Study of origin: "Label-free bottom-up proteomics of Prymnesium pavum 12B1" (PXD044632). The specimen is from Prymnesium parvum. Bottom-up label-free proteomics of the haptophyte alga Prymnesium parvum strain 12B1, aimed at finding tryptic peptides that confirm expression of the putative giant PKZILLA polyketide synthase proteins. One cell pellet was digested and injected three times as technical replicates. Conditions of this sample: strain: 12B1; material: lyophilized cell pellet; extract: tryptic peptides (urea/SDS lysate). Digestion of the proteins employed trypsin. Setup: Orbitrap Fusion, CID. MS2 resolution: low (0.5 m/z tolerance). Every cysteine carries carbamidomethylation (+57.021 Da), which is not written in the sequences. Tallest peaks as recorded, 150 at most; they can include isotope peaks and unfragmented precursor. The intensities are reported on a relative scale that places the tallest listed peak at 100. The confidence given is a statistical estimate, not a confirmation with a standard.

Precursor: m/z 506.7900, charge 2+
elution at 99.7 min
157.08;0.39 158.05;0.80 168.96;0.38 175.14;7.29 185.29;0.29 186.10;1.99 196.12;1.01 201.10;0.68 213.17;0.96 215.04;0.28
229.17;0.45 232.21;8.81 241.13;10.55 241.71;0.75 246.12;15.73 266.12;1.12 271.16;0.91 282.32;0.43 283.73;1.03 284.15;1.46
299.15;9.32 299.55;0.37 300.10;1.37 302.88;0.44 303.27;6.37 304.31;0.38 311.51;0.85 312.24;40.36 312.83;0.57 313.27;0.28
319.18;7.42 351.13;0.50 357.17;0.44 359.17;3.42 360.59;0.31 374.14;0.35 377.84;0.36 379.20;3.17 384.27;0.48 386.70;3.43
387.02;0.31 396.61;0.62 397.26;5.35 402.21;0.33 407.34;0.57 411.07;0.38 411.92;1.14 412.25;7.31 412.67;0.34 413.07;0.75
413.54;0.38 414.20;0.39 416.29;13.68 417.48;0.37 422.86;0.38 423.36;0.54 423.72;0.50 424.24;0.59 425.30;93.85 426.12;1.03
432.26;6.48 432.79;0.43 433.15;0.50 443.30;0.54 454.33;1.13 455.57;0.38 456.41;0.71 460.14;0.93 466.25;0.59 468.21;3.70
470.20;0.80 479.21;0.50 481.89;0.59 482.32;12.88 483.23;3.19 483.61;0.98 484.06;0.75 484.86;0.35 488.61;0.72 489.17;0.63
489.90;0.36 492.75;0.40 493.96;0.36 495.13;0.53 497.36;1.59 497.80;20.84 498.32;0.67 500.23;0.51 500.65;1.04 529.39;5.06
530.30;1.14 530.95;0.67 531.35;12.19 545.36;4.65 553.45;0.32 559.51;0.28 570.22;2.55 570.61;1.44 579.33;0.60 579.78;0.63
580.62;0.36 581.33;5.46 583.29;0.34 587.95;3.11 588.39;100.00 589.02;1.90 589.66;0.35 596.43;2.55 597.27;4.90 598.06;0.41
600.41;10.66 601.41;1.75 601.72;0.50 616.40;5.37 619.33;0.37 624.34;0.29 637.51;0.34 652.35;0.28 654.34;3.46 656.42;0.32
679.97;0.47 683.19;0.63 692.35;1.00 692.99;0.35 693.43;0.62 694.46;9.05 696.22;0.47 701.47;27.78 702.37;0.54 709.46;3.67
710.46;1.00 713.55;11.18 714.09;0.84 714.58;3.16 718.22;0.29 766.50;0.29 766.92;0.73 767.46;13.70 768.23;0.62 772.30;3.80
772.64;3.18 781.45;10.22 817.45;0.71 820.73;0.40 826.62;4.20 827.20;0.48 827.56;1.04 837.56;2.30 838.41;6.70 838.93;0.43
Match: [Formyl]-VLAIGDGIAR, 90%
Mods: formylation on the N-terminus | Calculated mass: 1011.5713 Da | Cleavages seen: 8 of 9 | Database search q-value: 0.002 | Organism: Prymnesium parvum | Residues whose order the peaks leave open: V1-L2
Explained peaks:
* 175.14 = y1
* 246.12 = y2
* 359.17 = y3
* 416.29 = y4
* 531.35 = y5
* 588.39 = y6
* 701.47 = y7
* 386.70 = y8++
* 241.13 = b2
* 312.24 = b3
* 425.30 = b4
* 482.32 = b5
* 597.27 = b6
* 654.34 = b7
* 767.46 = b8
* 838.41 = b9
* 397.26 = a4
* 497.80 = prec-H2O++
* 417.48 = y4 isotope
* 426.12 = b4 isotope
* 483.23 = b5 isotope
* 702.37 = y7 isotope